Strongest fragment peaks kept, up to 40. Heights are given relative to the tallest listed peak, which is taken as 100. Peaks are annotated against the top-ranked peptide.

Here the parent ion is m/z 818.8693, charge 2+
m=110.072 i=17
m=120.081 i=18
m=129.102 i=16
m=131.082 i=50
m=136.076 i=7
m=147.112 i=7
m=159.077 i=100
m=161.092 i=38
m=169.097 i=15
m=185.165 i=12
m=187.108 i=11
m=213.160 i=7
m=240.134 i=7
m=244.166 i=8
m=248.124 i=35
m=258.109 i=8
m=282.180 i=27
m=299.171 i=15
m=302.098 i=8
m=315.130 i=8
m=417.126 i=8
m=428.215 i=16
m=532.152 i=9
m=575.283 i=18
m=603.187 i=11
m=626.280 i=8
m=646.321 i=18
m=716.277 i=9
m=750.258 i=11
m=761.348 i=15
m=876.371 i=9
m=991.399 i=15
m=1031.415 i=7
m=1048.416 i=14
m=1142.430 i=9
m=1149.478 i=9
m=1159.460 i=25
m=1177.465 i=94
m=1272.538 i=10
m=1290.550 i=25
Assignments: 161.092 is y2 +AA, 248.124 is y3 +S, 299.171 is b3 +LGQ, 428.215 is b4 +E, 575.283 is b5 +F, 646.321 is b6 +A, 761.348 is b7 +D, 876.371 is b8 +D, 991.399 is b9 +D, 1048.416 is b10 +G, 1177.465 is b11 +E, 1290.550 is b12 +L, 1159.460 is b11-H2O, 1272.538 is b12-H2O, 1149.478 is a11, 131.082 is internal-SA-CO, 159.077 is internal-SA, 169.097 is internal-VS-H2O, 185.165 is internal-LV-CO, 187.108 is internal-VS, 213.160 is internal-LV, 258.109 is internal-QE, 302.098 is internal-ADD, 315.130 is internal-GQE, 417.126 is internal-ADDD, 120.081 is imm F
First choice: LGQEFADDDGELVSAA (0.99)
Elemental formula: C69H105N17O29; Intensity explained: 80%; Cleavages seen: 12 of 15; Species: Saccharomyces cerevisiae

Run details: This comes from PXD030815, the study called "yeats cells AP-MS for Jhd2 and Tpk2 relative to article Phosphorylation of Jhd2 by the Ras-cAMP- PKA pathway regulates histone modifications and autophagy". Species sampled: Saccharomyces cerevisiae. Sample details: material: affinity-purified protein complexes from cell lysate; medium: YPD rich medium; time: grown to OD600 1.0; extract: anti-FLAG or IgG bead affinity purification, on-bead trypsin digest. Protein cleavage by trypsin. Fragment spectra were generated by HCD and measured on Q Exactive HF.